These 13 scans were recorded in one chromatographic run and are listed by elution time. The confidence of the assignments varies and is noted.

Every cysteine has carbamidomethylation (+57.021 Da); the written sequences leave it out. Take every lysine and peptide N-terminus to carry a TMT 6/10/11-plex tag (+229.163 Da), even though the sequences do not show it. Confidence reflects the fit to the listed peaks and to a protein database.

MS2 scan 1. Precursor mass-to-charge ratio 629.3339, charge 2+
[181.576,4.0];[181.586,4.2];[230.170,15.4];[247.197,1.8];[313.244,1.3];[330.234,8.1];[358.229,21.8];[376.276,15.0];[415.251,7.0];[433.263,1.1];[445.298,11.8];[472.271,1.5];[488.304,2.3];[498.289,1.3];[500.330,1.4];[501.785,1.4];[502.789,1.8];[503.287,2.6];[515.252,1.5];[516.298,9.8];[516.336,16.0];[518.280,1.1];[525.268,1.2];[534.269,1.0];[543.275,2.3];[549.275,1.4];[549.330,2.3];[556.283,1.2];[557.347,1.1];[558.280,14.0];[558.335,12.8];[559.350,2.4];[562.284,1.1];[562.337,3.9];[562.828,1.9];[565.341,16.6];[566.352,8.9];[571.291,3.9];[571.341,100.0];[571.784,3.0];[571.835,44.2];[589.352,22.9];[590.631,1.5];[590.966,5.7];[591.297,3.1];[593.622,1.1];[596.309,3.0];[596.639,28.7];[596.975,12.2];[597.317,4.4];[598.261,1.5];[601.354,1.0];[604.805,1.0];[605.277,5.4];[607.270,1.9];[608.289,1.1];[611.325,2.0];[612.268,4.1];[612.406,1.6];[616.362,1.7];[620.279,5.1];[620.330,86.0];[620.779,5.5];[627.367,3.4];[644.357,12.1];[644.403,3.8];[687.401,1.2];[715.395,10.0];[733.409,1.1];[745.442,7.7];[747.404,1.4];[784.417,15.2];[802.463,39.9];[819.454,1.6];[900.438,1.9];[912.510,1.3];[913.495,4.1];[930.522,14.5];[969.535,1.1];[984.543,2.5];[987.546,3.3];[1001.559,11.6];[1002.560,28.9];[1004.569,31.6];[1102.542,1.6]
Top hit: QGTQAS(+79.97)K (confidence 0.85)
Matched peaks:
230.17: whole tag
330.23: a1
358.23: b1
376.28: y1
415.25: b2
445.30: y2-H3PO4
488.30: a3
498.29: b3-H2O
516.30: b3
516.34: y3-H3PO4
525.27: y2-H2O
543.28: y2
616.36: a4
620.33: parent-H2O^2
644.36: b4
687.40: a5
715.40: b5
745.44: y5-H3PO4
784.42: b6-H3PO4
802.46: y6-H3PO4
900.44: y6

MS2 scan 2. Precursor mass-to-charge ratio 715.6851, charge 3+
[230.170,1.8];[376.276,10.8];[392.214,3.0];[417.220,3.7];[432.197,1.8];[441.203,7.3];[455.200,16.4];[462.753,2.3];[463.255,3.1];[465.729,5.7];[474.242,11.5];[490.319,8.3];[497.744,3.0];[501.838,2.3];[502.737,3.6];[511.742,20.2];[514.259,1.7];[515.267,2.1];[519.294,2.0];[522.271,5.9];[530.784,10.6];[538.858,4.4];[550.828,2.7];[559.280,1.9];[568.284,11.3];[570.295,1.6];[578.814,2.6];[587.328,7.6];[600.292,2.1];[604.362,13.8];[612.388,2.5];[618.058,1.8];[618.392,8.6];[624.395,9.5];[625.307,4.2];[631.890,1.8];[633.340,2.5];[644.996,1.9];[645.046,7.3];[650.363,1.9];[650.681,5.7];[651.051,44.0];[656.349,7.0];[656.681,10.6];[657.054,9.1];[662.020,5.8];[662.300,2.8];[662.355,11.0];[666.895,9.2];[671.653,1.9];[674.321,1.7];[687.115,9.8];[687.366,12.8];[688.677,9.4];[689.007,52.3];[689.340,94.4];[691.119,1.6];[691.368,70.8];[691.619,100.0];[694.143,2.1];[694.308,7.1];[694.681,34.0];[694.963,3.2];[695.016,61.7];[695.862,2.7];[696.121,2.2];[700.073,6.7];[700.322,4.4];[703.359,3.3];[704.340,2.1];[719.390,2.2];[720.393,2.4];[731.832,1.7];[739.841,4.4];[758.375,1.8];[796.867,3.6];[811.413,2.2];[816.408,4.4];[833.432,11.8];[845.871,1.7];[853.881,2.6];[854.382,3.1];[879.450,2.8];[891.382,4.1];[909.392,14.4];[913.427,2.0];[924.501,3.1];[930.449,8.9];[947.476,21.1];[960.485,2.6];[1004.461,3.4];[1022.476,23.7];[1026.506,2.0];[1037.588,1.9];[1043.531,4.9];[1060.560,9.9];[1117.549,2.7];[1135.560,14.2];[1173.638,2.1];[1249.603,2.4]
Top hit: none found

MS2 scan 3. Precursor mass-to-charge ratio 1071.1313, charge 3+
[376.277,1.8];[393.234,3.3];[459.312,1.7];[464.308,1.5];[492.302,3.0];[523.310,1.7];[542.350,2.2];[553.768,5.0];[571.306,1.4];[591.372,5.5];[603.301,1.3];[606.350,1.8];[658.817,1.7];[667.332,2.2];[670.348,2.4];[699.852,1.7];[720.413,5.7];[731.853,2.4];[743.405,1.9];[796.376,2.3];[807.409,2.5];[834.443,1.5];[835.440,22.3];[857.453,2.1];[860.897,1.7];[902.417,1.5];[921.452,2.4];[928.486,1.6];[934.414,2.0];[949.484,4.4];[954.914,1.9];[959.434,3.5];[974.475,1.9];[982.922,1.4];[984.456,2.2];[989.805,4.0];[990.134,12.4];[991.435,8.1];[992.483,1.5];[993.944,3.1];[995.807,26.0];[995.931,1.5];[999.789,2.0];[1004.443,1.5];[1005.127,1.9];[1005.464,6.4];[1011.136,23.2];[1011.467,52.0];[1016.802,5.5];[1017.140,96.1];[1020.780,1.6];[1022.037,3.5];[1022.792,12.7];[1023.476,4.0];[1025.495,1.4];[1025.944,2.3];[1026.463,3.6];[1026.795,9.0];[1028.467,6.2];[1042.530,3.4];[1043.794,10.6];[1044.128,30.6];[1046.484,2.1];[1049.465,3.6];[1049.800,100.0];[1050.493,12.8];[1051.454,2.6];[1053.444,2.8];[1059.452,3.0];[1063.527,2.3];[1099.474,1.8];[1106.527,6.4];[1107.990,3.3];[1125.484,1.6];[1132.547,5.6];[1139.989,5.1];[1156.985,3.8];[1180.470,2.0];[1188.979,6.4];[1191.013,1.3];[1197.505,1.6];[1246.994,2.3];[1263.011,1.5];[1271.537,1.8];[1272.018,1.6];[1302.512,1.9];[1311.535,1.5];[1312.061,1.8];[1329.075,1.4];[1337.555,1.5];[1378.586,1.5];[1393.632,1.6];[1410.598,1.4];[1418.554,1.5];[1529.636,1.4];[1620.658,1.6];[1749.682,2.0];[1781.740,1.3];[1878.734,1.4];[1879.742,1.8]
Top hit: unassigned

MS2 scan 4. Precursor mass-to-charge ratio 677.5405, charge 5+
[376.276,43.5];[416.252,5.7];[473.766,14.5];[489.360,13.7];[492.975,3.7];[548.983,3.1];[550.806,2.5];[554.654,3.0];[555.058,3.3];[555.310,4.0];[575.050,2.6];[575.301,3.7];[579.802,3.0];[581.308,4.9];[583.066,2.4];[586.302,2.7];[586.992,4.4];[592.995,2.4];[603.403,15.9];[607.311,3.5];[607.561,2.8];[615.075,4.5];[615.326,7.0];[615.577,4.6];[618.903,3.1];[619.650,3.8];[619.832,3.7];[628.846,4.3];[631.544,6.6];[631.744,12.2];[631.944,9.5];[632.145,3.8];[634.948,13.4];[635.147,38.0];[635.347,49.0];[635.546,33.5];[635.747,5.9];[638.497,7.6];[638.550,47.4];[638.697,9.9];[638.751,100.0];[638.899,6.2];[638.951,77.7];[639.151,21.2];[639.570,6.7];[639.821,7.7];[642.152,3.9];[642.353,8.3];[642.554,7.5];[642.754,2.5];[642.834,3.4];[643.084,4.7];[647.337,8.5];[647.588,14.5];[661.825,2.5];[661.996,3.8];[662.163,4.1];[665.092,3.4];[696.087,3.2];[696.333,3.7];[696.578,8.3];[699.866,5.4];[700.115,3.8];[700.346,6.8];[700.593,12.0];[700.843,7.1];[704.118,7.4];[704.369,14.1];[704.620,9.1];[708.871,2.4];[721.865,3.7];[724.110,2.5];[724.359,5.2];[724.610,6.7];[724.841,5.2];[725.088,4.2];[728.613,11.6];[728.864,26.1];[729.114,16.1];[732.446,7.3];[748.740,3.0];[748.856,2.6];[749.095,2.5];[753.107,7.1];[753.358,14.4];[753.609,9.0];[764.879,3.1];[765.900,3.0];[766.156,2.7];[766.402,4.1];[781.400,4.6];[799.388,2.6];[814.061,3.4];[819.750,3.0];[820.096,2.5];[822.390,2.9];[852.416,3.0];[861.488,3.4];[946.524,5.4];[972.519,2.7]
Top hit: not identified

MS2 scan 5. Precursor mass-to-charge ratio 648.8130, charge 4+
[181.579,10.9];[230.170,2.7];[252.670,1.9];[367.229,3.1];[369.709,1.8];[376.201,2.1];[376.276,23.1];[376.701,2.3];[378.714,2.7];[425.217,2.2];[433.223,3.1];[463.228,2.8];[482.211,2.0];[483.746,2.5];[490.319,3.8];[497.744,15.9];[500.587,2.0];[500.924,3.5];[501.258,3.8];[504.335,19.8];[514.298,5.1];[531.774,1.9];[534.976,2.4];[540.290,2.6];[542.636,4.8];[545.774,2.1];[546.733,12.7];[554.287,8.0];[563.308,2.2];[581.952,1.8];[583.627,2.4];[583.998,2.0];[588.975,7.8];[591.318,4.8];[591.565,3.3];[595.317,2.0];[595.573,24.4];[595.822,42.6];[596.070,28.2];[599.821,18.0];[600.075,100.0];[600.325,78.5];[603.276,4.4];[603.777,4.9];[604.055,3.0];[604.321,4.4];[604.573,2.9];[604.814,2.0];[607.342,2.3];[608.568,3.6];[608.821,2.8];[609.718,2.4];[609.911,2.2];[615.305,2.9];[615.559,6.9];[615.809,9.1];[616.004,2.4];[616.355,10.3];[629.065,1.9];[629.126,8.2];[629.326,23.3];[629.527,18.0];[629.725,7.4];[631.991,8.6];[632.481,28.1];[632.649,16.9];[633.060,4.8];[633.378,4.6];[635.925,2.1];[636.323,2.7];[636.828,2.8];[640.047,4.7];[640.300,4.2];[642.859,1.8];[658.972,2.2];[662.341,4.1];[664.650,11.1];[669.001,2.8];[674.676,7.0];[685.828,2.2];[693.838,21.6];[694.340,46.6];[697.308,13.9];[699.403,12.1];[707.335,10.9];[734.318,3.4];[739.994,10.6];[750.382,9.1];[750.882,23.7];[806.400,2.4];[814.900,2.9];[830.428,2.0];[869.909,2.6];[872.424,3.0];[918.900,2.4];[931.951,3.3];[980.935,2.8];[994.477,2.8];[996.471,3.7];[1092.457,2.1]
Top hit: unidentified

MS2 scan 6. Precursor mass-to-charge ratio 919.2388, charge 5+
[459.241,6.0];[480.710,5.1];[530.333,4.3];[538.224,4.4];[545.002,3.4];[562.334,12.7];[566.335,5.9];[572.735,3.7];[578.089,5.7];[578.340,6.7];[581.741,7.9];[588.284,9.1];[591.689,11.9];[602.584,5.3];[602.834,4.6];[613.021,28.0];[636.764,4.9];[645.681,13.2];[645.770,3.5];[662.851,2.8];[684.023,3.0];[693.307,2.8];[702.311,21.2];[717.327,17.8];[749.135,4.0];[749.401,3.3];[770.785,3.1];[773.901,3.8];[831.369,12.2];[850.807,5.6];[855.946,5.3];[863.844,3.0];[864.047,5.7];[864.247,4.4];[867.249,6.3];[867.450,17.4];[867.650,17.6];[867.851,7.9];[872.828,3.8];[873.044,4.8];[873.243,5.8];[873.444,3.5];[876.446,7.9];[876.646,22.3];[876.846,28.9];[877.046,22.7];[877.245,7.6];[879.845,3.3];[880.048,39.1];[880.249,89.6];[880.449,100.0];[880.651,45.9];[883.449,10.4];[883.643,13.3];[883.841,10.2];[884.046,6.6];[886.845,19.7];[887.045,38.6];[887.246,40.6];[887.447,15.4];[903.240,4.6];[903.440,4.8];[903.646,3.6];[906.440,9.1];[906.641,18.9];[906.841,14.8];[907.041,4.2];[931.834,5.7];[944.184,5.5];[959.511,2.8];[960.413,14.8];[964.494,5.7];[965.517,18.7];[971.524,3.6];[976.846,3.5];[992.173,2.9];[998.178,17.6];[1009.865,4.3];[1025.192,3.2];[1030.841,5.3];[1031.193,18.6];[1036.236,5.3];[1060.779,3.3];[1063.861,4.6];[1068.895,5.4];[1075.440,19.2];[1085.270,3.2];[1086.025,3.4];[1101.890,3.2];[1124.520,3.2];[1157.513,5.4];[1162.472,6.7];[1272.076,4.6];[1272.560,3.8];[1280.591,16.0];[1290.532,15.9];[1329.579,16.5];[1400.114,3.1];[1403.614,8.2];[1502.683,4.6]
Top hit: not identified

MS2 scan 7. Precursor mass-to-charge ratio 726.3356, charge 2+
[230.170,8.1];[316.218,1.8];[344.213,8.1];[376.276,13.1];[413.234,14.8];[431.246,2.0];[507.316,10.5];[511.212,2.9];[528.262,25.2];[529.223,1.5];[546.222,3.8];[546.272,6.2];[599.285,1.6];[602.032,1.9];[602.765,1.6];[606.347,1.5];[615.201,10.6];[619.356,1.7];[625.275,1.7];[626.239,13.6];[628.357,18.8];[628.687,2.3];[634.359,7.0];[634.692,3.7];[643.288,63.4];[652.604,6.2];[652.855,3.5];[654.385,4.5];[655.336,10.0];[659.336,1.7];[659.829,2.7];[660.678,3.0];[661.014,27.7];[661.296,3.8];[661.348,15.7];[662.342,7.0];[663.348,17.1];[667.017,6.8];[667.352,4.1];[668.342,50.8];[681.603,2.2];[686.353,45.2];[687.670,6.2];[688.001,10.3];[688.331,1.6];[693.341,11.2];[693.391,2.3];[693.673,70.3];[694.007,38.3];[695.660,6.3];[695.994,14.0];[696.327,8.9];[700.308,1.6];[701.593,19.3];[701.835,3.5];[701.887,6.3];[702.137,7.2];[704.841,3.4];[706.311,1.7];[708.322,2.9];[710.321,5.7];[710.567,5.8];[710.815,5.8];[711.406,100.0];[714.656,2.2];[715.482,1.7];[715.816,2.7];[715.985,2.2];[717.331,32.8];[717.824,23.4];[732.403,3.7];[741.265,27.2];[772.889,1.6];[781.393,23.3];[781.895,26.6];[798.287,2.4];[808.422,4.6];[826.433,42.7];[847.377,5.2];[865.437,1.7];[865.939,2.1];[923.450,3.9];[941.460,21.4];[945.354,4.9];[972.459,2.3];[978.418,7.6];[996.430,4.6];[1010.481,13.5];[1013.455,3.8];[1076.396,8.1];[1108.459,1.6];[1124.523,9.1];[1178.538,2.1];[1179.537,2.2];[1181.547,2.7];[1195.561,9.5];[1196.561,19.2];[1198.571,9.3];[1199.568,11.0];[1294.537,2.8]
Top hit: unknown

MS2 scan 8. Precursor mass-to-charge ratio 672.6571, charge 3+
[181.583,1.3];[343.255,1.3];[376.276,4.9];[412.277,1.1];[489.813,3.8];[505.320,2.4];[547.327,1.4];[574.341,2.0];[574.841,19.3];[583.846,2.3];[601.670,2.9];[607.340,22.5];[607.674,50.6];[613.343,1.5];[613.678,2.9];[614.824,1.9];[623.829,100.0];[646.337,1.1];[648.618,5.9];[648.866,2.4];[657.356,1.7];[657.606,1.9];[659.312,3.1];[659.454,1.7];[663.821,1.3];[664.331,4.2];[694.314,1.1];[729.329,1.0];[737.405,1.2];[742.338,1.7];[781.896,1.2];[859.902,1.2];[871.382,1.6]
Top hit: DIMS(+79.97)S(+79.97)DNMKK (confidence 0.55)
Matched peaks:
376.28: y1
489.81: y4^2
547.33: y5^2

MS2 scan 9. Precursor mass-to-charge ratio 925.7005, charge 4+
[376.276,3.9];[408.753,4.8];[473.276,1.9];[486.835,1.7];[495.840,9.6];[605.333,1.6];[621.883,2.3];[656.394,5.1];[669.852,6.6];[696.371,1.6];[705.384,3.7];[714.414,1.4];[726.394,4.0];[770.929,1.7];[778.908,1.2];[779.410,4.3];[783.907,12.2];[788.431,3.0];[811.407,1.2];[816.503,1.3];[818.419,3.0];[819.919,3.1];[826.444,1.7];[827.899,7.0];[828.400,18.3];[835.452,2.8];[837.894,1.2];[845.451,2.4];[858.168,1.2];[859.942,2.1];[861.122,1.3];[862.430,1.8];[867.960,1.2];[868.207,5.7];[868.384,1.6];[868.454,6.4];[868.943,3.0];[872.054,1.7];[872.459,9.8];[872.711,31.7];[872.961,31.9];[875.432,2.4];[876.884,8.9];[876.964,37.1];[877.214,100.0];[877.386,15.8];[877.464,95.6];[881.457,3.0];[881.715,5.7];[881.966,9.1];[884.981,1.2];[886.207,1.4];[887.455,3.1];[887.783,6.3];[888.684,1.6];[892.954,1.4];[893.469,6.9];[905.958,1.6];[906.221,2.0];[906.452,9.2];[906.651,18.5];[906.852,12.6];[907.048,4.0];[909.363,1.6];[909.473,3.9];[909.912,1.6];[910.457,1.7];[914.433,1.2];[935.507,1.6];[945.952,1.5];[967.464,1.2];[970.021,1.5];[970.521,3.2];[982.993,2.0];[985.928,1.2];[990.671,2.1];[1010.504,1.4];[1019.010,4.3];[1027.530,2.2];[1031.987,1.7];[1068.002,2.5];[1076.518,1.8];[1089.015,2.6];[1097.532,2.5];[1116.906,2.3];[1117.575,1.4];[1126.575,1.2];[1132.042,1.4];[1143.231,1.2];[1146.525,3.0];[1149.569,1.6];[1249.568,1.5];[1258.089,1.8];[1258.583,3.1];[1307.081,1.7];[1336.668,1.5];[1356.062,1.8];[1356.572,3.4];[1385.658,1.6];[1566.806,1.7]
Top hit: not identified

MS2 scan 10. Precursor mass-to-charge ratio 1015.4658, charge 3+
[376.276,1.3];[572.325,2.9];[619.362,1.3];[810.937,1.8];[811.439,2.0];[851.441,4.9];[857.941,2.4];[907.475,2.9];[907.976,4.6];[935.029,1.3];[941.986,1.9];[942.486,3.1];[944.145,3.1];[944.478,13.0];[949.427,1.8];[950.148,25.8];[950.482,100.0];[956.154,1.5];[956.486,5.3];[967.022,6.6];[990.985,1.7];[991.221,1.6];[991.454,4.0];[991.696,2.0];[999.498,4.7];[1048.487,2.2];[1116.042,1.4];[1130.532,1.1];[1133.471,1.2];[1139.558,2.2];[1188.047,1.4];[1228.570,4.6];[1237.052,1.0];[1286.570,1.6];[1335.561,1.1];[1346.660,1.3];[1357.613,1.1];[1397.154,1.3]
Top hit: unknown

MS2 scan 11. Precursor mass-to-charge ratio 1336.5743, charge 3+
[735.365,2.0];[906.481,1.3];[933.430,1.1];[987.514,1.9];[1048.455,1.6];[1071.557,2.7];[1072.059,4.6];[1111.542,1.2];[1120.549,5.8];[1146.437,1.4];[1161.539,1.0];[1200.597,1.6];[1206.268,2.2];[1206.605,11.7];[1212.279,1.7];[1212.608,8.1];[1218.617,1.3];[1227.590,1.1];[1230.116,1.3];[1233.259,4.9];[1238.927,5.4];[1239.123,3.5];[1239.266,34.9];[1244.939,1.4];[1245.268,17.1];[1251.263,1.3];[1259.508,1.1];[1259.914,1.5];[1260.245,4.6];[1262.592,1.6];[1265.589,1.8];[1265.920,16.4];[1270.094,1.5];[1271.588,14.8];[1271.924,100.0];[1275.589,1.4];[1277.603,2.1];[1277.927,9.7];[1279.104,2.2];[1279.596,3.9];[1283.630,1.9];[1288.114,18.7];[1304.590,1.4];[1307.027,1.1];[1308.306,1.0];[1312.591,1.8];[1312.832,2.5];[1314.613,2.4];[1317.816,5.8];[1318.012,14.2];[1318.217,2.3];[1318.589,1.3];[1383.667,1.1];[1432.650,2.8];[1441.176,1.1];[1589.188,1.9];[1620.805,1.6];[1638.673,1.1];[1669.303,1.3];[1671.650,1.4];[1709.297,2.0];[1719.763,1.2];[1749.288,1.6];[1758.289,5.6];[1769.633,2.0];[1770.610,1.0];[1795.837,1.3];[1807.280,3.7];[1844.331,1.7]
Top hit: unidentified

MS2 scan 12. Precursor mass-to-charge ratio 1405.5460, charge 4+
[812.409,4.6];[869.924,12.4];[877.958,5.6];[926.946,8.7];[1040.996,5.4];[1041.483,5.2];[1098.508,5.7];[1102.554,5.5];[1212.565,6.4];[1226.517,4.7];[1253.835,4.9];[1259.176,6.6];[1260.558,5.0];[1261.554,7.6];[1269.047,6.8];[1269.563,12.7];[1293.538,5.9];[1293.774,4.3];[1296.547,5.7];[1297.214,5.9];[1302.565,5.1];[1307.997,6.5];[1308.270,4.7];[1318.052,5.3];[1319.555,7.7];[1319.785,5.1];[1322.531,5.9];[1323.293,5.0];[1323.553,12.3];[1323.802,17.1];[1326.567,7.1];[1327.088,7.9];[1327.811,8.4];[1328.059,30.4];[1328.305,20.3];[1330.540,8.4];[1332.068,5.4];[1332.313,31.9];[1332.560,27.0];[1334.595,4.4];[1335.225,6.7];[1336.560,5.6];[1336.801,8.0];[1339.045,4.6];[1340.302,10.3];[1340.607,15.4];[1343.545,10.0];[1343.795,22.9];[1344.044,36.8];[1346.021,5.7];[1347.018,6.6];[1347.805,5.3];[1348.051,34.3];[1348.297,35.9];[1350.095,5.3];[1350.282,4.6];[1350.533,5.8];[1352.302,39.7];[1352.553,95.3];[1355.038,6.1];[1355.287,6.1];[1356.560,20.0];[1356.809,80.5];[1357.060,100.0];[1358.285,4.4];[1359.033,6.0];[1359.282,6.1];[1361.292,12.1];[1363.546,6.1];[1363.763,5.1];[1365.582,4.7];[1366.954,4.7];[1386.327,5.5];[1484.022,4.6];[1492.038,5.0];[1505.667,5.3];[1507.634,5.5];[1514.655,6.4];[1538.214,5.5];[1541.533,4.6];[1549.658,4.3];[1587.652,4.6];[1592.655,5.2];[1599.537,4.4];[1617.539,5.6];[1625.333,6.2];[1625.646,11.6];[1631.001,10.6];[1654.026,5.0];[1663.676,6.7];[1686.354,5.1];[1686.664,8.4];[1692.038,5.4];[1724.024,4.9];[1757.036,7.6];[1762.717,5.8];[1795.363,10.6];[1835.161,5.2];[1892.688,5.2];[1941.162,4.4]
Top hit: not identified

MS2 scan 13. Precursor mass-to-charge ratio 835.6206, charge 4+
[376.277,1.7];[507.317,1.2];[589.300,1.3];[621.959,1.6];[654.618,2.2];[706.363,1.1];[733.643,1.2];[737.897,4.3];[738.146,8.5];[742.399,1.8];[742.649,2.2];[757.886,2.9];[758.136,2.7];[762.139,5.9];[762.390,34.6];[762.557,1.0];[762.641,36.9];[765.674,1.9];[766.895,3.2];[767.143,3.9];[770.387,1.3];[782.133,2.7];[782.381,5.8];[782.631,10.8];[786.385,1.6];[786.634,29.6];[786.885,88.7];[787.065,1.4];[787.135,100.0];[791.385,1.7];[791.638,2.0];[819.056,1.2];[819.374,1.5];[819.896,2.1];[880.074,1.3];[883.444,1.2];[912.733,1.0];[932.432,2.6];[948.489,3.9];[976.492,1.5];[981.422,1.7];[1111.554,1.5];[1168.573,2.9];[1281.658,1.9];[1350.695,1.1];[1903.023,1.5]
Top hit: unknown

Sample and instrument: Biological source: Plasmodium falciparum 3D7. Saponin-lysed schizont pellets, urea lysis, LysC/trypsin digestion, TMT10plex labelling and pooling, SMOAC (TiO2 then Fe-NTA) phosphopeptide enrichment, basic reversed-phase fractionation; Orbitrap Eclipse with HCD MS2 or SPS-MS3 acquisition. The digesting enzyme was trypsin. Acquisition details: instrument Orbitrap Eclipse, fragmentation CID.